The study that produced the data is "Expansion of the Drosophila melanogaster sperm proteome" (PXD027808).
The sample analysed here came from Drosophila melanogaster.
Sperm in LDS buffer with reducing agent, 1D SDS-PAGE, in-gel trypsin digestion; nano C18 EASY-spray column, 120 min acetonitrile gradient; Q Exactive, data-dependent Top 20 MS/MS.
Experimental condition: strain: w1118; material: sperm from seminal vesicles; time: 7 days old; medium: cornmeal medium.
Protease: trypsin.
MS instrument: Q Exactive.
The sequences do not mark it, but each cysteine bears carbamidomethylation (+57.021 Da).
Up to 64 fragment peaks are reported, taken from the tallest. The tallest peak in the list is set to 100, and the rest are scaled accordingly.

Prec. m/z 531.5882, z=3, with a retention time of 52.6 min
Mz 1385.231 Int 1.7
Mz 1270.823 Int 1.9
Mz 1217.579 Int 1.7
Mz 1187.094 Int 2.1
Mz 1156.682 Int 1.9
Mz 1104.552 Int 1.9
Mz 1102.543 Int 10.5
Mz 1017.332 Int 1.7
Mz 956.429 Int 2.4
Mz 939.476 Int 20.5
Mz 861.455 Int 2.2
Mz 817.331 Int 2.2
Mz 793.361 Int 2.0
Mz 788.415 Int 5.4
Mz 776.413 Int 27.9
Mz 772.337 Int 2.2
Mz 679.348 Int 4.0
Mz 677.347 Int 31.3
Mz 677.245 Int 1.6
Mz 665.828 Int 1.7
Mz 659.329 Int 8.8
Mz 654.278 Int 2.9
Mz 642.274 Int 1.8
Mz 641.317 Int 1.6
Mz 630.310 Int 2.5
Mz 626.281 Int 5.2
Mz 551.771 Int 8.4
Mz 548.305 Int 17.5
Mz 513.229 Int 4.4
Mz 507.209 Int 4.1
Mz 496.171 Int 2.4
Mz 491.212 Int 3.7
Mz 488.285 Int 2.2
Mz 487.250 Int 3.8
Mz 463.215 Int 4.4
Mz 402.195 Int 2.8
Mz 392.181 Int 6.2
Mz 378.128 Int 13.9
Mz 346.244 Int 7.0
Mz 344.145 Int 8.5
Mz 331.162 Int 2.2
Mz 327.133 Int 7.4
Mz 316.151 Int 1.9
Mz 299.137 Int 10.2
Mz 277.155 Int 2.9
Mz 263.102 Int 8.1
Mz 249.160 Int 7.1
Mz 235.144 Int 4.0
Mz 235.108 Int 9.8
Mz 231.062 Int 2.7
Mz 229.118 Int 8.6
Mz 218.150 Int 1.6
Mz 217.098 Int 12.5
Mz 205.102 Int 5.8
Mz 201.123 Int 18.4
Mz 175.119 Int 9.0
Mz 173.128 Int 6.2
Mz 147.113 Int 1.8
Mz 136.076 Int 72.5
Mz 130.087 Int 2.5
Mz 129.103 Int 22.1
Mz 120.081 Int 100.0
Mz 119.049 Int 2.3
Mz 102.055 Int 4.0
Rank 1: FDDIYYVESDKAK (prob. 0.99)
PTMs: none; Elemental formula: C73H105N15O25; Precursor mass error: +1.4 ppm; Intensity explained: 84%; Bonds covered: 10 of 12
Fragment ions:
ion	m/z
immonium F	120.081
immonium Y	136.076
y6	677.347
y7	776.413
y1-H2O	129.103
y8	939.476
y2-NH3	201.123
y5	548.305
b3	378.128
y9	1102.543
internal YY-CO	299.137
a2	235.108
y6-H2O	659.329
internal DI	229.118
internal DDI	344.145
y9++	551.771
b2	263.102
internal YY	327.133
internal IY-CO	249.160
y3	346.244
internal DIY	392.181
a5	626.281
a4	463.215
internal DDIY	507.209
immonium E	102.055
b4	491.212
b5	654.278
internal IY	277.155
internal SDKA	402.195
internal DD	231.062
y1-NH3	130.087
b6	817.331
internal SDK	331.162
internal VES	316.151
y1	147.113
y11++	665.828
y2	218.150